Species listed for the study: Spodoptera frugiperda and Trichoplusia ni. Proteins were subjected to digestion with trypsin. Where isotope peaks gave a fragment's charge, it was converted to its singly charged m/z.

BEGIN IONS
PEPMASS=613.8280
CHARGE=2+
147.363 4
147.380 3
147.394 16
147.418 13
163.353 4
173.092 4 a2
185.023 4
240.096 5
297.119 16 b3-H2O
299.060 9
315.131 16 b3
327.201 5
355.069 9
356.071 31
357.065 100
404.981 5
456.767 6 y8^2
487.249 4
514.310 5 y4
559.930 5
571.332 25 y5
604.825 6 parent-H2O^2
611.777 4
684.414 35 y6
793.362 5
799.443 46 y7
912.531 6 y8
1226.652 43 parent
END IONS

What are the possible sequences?
1) EANIDLGPNRK (prob. 99%)

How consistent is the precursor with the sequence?
With a calculated m/z of 613.8280, the error comes to 0.0 ppm.

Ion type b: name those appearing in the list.
b3.